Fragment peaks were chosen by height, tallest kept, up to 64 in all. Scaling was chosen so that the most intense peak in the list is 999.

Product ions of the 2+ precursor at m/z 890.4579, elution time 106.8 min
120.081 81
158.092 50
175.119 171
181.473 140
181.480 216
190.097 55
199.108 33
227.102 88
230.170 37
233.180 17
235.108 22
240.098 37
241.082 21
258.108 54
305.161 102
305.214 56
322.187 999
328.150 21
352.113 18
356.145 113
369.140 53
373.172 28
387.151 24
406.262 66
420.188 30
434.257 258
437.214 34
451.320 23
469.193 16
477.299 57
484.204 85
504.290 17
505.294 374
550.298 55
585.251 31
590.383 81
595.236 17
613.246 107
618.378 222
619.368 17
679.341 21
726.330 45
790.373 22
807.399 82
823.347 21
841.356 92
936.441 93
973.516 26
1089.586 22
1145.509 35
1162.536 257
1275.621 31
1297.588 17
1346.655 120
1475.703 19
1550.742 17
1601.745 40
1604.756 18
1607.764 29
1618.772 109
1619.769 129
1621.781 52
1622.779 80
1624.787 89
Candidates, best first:
#1 (tmtpro)-EAIPEEQELDFR (0.99)
Mods: a TMTpro tag on the N-terminus; Molecular formula: C72[13C]7H123N17[15N]2O27; Matched intensity: 73%; Backbone bonds with an ion: 10 of 11; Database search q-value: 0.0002; Source protein: GRB10-interacting GYF protein 1 (Gigyf1, Q99MR1); Taxon: Mus musculus; Observed mass: 1778.901 Da; Order taken from the database: P4-E5
Assignments:
175.119 y1
322.187 y2
437.214 y3
550.298 y4
679.341 y5
807.399 y6
936.441 y7
1162.536 y9
1275.621 y10
1346.655 y11
434.257 b1
505.294 b2
618.378 b3
973.516 b6
158.092 y1-17
305.161 y2-17
420.188 y3-17
790.373 y6-17
1145.509 y9-17
406.262 a1
477.299 a2
590.383 a3
199.108 int(PE-28)
227.102 int(PE)
240.098 int(EQ-18)
258.108 int(EQ)
356.145 int(PEE)
369.140 int(EEQ-18)
387.151 int(EEQ)
484.204 int(PEEQ)
613.246 int(PEEQE)
726.330 int(PEEQEL)
120.081 immonium F
305.214 tag ion

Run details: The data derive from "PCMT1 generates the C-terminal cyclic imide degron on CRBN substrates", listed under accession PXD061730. Organisms in this study: Homo sapiens and Mus musculus. Sample details: run type: fraction series; material: hippocampus; tmt channels: wild type and Crbn knockout mice (4 each); fraction: 4. The protease here was trypsin. Precursors were fragmented using HCD; instrument: Orbitrap Eclipse.